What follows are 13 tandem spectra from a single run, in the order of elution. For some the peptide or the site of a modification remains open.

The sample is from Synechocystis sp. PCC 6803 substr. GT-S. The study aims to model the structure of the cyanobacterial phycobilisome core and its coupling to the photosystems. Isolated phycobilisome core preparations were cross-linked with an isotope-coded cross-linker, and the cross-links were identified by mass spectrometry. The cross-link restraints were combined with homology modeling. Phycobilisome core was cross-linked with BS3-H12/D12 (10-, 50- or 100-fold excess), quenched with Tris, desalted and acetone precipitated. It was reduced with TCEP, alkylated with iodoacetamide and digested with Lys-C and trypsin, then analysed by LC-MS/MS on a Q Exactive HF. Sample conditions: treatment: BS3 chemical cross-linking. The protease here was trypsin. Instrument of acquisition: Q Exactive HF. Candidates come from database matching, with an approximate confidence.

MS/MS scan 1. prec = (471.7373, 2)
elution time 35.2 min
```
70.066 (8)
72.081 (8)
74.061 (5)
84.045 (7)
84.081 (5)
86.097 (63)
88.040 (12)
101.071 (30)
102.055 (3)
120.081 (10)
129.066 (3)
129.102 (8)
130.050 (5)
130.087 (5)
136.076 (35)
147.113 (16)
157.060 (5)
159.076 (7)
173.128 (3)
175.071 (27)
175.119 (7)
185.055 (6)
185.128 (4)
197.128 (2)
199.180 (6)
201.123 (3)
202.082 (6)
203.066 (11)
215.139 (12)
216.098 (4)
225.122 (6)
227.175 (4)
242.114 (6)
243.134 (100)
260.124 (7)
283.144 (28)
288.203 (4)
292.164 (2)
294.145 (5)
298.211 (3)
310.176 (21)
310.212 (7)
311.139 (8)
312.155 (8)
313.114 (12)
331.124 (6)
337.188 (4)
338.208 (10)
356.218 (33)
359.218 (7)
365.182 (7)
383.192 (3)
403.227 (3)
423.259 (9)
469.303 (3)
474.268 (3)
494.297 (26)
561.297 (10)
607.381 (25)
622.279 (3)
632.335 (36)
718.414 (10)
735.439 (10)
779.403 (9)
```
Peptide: YFASGELR
Conf.: 90%
Chemical formula: C43H63N11O13
Precursor error: -0.7 ppm
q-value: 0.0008
From protein: Allophycocyanin beta chain (apcB, Q01952)
Protein's organism: Synechocystis sp.
Fragment matches: immonium E-H2O = 84.05, immonium L/I = 86.10, immonium E = 102.06, immonium F = 120.08, immonium Y = 136.08, y1+ = 175.12, int(ASG) = 216.10, a2+ = 283.14, y2+ = 288.20, b2+ = 311.14, y4+ = 474.27, y5+ = 561.30, y6+ = 632.34, y7+ = 779.40

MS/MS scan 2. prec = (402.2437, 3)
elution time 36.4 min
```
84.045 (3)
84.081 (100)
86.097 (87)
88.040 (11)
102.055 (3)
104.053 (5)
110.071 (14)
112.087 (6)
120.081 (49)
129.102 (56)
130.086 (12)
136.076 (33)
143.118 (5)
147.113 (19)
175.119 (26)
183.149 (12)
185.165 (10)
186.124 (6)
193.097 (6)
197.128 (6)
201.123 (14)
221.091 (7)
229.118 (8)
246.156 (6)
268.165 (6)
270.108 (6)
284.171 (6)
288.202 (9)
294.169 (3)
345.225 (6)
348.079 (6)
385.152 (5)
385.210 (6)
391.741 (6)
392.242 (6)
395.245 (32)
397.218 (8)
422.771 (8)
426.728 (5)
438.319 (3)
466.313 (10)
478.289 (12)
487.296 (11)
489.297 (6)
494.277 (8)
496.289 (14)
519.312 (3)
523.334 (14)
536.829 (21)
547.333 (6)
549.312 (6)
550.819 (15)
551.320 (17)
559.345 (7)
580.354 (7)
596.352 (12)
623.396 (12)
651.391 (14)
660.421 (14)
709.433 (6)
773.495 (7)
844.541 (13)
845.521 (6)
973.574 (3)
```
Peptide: not identified

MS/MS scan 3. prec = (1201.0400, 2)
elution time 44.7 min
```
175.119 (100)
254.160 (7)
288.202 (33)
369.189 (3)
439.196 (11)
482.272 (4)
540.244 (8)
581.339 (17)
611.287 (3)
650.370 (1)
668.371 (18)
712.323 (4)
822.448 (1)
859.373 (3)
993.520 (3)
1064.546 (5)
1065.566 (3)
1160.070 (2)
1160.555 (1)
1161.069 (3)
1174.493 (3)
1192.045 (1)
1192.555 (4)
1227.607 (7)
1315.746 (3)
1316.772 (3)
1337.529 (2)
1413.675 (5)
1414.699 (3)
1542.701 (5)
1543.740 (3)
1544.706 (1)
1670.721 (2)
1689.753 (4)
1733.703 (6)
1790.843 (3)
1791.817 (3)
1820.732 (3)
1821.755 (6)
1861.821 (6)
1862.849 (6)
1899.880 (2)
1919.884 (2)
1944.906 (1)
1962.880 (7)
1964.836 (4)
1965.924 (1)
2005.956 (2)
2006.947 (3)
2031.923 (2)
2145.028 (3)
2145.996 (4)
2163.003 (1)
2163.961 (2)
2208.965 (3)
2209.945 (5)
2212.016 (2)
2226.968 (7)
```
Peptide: RPDIVSPGGNAYGEEM[Oxidation]TATC[Trioxidation]LR
Conf.: 90%
Chemical formula: C97H157N29O38S2
Precursor error: -1.3 ppm
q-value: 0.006
From protein: Allophycocyanin alpha chain (apcA, Q01951)
Protein's organism: Synechocystis sp.
Fragment matches: y1+ = 175.12, b2+ = 254.16, y2+ = 288.20, b3+ = 369.19, y3+ = 439.20, b4+ = 482.27, y4+ = 540.24, b5+ = 581.34, y5+ = 611.29, b6-H2O+ = 650.37, b6+ = 668.37, y6+ = 712.32, b8+ = 822.45, y7+ = 859.37, b10+ = 993.52, b11+ = 1064.55, parent-H2O++ = 1192.05, b12+ = 1227.61, y11+ = 1337.53, b14+ = 1413.68, b15+ = 1542.70, b16+ = 1689.75, y16+ = 1733.70, y17+ = 1820.73, b18+ = 1861.82, b19+ = 1962.88, b21-H2O+ = 2208.97, b21-NH3+ = 2209.95, b21+ = 2226.97

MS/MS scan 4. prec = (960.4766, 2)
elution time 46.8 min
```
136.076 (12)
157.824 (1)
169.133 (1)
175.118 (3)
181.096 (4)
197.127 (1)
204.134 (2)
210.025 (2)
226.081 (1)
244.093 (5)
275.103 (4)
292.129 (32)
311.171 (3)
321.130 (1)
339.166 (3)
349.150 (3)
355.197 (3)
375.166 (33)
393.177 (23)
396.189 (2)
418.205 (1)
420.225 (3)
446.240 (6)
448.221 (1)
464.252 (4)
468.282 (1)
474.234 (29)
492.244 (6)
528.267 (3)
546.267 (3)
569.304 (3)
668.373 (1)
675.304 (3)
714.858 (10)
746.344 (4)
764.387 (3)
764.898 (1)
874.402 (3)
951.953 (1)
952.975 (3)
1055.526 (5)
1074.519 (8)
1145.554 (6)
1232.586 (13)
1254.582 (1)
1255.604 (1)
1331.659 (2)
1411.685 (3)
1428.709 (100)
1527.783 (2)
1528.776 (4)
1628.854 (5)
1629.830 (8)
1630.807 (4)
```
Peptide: YQTVPVSAISQAEQQDR
Conf.: 99%
Chemical formula: C81H130N24O30
Precursor error: +0.1 ppm
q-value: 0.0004
From protein: Phycobiliprotein ApcE (apcE, Q55544)
Protein's organism: Synechocystis sp.
Fragment matches: immonium Y = 136.08, int(VP-CO) = 169.13, y1+ = 175.12, int(VP) = 197.13, int(QD) = 244.09, b2-NH3+ = 275.10, b2+ = 292.13, int(PVSA) = 355.20, b3-H2O+ = 375.17, b3+ = 393.18, y3+ = 418.21, a4+ = 464.25, int(PVSAI) = 468.28, b4-H2O+ = 474.23, b4+ = 492.24, y4+ = 546.27, y5+ = 675.30, y13++ = 714.86, y6+ = 746.34, y14++ = 764.39, y7+ = 874.40, parent-NH3++ = 951.95, y9+ = 1074.52, y10+ = 1145.55, y11+ = 1232.59, y12+ = 1331.66, y13-NH3+ = 1411.69, y13+ = 1428.71, y14+ = 1527.78, y14+ isotope = 1528.78, b15+ = 1630.81

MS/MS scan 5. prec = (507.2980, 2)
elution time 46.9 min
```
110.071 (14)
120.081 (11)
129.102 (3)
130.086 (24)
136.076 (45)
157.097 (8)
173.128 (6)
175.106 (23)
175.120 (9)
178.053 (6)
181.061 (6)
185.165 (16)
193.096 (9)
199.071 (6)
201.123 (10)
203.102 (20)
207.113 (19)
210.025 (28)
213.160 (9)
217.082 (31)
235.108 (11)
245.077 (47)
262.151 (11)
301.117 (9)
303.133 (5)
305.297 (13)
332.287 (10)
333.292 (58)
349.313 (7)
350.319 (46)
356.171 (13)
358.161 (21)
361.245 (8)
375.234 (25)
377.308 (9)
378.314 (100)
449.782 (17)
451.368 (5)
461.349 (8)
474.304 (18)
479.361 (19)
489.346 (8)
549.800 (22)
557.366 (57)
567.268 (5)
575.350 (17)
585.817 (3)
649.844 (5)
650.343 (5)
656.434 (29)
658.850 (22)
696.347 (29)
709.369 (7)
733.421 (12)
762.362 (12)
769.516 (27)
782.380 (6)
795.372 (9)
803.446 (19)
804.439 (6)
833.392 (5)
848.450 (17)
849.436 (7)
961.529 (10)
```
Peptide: none found

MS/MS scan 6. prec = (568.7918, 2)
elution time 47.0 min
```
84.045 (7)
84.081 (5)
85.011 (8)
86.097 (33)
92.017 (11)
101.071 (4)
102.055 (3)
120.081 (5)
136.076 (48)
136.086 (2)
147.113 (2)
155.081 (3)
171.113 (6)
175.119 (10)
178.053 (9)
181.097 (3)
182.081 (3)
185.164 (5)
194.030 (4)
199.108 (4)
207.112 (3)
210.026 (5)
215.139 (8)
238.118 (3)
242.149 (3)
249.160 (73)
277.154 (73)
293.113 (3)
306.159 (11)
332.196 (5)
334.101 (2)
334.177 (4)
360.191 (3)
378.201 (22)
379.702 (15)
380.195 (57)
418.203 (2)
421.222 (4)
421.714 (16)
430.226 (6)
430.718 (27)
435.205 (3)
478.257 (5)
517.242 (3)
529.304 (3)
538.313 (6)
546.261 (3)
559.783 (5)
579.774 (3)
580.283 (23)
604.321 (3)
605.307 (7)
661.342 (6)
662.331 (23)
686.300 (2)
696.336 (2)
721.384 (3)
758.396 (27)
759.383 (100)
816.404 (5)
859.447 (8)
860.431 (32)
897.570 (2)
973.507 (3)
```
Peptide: YLTPGGLQ[Deamidated]MR
Conf.: 99%
Chemical formula: C50H81N13O15S
Precursor error: -0.5 ppm
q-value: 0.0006
From protein: Phycobiliprotein ApcE (apcE, Q55544)
Protein's organism: Synechocystis sp.
Fragment matches: immonium L/I = 86.10, immonium Y = 136.08, int(PG) = 155.08, int(GL) = 171.11, y1+ = 175.12, int(TP-H2O) = 181.10, int(TP) = 199.11, int(LT) = 215.14, a2+ = 249.16, b2+ = 277.15, y2+ = 306.16, b3-H2O+ = 360.19, b3+ = 378.20, y7++ = 380.20, y8-H2O++ = 421.71, y8++ = 430.72, y3+ = 435.21, y9-H2O++ = 478.26, parent-H2O++ = 559.78, y5+ = 605.31, y6+ = 662.33, y7+ = 759.38, y8+ = 860.43, y9+ = 973.51

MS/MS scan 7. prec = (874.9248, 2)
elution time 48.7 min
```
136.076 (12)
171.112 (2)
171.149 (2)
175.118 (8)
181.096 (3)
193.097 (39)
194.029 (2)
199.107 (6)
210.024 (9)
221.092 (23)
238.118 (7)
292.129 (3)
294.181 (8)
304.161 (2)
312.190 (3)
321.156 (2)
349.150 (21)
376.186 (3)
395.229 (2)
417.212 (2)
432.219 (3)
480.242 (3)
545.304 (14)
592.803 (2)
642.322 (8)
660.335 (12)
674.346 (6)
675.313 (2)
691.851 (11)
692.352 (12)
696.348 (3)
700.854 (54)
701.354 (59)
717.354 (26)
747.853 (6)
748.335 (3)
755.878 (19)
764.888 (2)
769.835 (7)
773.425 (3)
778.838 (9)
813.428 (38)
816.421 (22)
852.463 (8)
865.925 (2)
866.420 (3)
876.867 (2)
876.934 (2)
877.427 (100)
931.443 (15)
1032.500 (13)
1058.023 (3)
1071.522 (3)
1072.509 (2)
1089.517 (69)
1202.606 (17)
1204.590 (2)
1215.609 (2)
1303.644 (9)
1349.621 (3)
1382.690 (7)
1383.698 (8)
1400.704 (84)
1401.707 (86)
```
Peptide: GYQPTLGTDVGDLQER
Conf.: 99%
Chemical formula: C74H117N21O28
Precursor error: -1.5 ppm
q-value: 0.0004
From protein: ATP synthase subunit beta (atpD, P26527)
Protein's organism: Synechocystis sp.
Fragment matches: immonium Y = 136.08, int(LG) = 171.11, y1+ = 175.12, int(PT-H2O) = 181.10, a2+ = 193.10, int(PT) = 199.11, b2+ = 221.09, int(YQ) = 292.13, int(PTL-H2O) = 294.18, y2+ = 304.16, int(PTL) = 312.19, a3+ = 321.16, b3+ = 349.15, y3+ = 432.22, y4+ = 545.30, y11-H2O++ = 592.80, b6-H2O+ = 642.32, b6+ = 660.34, y13-H2O++ = 691.85, y13-H2O++ isotope = 692.35, y13++ = 700.85, y13++ isotope = 701.35, b7+ = 717.35, y14-H2O++ = 755.88, y14++ = 764.89, y7+ = 816.42, parent-H2O++ = 865.93, parent-NH3++ = 866.42, y8+ = 931.44, b10+ = 1032.50, b11+ = 1089.52, y11+ = 1202.61, y12+ = 1303.64, y13-H2O+ = 1382.69, y13-H2O+ isotope = 1383.70, y13+ = 1400.70, y13+ isotope = 1401.71

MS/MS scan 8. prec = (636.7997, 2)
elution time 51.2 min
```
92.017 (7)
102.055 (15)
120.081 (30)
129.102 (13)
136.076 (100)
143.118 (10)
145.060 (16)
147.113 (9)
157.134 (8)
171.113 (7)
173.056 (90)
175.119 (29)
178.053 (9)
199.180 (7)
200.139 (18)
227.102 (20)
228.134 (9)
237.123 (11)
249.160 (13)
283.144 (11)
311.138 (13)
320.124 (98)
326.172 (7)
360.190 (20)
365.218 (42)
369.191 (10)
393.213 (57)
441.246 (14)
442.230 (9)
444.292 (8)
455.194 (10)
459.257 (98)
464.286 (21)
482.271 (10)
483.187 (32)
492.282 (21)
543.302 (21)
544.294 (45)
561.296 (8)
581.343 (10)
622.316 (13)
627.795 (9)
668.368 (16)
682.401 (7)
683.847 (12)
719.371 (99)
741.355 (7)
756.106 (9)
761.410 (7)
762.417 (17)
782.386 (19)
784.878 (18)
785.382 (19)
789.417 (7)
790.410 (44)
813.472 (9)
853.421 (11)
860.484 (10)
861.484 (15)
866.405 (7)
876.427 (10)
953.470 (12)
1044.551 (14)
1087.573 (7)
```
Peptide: [Carbamyl]-EFYAPYPNTK
Conf.: 90%
Chemical formula: C60H81N13O18
Precursor error: +2.0 ppm
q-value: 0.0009
From protein: Phycobiliprotein ApcE (apcE, Q55544)
Protein's organism: Synechocystis sp.
Fragment matches: immonium E = 102.06, immonium F = 120.08, y1-H2O+ = 129.10, immonium Y = 136.08, a1+ = 145.06, y1+ = 147.11, b1+ = 173.06, int(FY-CO) = 283.14, int(FY) = 311.14, b2+ = 320.12, y6++ = 360.19, y4-H2O+ = 441.25, y4-NH3+ = 442.23, a3+ = 455.19, y4+ = 459.26, b3+ = 483.19, y5+ = 622.32, parent-H2O++ = 627.80, y6+ = 719.37, y7+ = 790.41, y8+ = 953.47

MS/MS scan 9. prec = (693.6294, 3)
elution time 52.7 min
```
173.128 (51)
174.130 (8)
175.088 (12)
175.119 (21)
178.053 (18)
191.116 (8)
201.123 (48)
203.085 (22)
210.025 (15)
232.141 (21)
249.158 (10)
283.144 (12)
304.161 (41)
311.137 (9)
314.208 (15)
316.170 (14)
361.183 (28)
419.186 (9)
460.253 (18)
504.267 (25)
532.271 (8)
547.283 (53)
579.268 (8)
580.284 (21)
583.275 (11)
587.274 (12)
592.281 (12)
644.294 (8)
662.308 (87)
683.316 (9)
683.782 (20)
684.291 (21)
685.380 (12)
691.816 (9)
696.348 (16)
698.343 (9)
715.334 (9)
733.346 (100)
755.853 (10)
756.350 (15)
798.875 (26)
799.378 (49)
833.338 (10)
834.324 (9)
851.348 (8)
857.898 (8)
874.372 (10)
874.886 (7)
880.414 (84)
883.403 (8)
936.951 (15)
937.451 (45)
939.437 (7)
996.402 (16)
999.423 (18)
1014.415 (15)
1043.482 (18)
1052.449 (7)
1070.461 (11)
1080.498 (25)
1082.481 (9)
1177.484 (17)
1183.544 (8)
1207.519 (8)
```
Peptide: FGQTENSSYYFADSVEGR + a sodium ion in place of a proton (+21.982 Da) (site open)
Conf.: 90%
From protein: Glutamine synthetase (glnA, P77961)
Protein's organism: Synechocystis sp.
Fragment matches: y1+ = 175.12, y2+ = 232.14, y3+ = 361.18, y4+ = 460.25, y5+ = 547.28, y6-H2O+ = 644.29, y6+ = 662.31, y7-H2O+ = 715.33, y7+ = 733.35, y8+ = 880.41, y9+ = 1043.48

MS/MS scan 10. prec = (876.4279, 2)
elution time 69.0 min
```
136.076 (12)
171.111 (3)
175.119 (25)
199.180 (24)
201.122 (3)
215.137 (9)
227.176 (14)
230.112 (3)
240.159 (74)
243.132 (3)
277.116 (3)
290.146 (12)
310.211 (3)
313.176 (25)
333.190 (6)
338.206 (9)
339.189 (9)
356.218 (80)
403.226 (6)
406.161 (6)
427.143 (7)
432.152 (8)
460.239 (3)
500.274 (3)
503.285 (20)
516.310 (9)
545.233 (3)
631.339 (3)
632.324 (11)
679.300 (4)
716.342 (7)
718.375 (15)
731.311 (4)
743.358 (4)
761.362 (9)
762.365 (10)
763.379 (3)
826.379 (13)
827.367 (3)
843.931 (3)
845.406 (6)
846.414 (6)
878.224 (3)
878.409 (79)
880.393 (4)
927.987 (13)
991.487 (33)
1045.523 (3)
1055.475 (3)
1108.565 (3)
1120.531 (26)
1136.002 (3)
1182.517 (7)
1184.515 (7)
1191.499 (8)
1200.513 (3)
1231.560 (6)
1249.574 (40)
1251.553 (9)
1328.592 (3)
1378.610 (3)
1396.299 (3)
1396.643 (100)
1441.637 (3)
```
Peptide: unassigned

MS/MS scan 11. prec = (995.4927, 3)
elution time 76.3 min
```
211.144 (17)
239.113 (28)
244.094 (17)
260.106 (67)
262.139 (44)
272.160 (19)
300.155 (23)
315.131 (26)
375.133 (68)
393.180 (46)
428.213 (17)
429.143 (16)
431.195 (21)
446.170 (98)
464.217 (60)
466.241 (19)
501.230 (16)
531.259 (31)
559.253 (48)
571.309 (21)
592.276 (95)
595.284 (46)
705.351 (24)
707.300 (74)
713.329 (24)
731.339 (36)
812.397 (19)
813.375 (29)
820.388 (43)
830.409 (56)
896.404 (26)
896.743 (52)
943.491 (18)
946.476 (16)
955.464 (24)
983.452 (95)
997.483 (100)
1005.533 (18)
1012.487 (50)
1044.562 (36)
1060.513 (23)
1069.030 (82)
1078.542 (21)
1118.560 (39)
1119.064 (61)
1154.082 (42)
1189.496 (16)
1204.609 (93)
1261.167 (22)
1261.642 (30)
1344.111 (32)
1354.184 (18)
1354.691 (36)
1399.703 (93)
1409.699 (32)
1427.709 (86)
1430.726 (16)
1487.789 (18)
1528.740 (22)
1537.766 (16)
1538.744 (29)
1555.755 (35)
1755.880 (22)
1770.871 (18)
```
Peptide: MQDAITAVIN[Deamidated]SADVQGKYLDGAAM[Oxidation]DKLK picked at isotope +1
Conf.: 50%
Also possible: MQDAITAVINSADVQ[Deamidated]GKYLDGAAM[Oxidation]DKLK picked at isotope +1 (prob. 25%); MQDAITAVINSADVQGKYLDGAAM[Oxidation]DKLK picked at isotope +2 (prob. 10%)
From protein: Allophycocyanin beta chain (apcB, Q01952)
Protein's organism: Synechocystis sp.
Fragment matches (first sequence): int(DGA) = 244.09, b2+ = 260.11, int(TAV) = 272.16, int(DAI) = 300.16, int(QDA) = 315.13, b3+ = 375.13, int(QDAI) = 428.21, b4-NH3+ = 429.14, b4+ = 446.17, a5+ = 531.26, b5+ = 559.25, b7-H2O+ = 713.33, b7+ = 731.34, b8-H2O+ = 812.40, b8-NH3+ = 813.38, b8+ = 830.41, b9+ = 943.49, y19-NH3++ = 1012.49, y20-NH3++ = 1069.03, y21-NH3++ = 1118.56, y21-NH3++ isotope = 1119.06, y22-NH3++ = 1154.08, y23-NH3++ = 1204.61, y26-NH3++ = 1354.18, y26-NH3++ isotope = 1354.69

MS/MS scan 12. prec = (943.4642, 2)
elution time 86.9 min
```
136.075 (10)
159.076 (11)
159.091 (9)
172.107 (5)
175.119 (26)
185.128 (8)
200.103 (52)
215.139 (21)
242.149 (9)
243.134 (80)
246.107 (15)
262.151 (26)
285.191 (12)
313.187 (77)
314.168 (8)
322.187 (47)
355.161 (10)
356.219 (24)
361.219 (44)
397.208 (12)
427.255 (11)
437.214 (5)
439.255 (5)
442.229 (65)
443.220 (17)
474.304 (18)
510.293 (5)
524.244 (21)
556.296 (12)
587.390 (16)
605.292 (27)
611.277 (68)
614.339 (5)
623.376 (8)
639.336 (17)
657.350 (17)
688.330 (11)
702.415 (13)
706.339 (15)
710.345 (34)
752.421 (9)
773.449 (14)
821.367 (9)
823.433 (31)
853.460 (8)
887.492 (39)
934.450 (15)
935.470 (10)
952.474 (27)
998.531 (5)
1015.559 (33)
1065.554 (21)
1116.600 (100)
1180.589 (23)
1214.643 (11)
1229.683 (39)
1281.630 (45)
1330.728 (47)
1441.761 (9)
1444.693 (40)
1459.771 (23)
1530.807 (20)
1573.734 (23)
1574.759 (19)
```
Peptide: [Carbamyl]-GVLEYTDLELVSSDFR
Conf.: 90%
Chemical formula: C83H128N20O30
Precursor error: +1.8 ppm
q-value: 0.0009
From protein: Glyceraldehyde-3-phosphate dehydrogenase 2 (gap2, P80505)
Protein's organism: Synechocystis sp.
Fragment matches: immonium Y = 136.08, a2+ = 172.11, y1+ = 175.12, b2+ = 200.10, int(LE-CO) = 215.14, int(LE) = 243.13, a3+ = 285.19, b3+ = 313.19, y2+ = 322.19, int(LEL) = 356.22, y3+ = 437.21, b4+ = 442.23, y4+ = 524.24, b5+ = 605.29, y5+ = 611.28, b6-H2O+ = 688.33, b6+ = 706.34, y6+ = 710.35, b7+ = 821.37, y7+ = 823.43, b8+ = 934.45, y8+ = 952.47, y9+ = 1065.55, y10+ = 1180.59, y11+ = 1281.63, y12+ = 1444.69, y13+ = 1573.73

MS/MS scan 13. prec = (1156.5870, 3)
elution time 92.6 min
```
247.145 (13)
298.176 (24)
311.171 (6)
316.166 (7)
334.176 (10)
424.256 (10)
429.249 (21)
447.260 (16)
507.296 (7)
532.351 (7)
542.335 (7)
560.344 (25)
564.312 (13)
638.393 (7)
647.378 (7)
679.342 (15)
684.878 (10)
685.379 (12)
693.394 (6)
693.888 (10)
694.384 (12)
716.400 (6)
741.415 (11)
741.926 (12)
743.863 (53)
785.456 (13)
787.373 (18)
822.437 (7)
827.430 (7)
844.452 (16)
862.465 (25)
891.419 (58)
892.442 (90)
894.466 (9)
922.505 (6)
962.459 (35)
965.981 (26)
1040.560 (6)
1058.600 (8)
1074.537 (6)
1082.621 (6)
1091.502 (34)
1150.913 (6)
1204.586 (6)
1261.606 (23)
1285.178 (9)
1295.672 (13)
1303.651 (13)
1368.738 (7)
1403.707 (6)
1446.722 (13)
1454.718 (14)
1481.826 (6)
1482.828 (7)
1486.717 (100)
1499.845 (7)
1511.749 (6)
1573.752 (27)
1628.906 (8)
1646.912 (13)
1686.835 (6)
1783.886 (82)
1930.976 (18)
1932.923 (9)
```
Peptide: not identified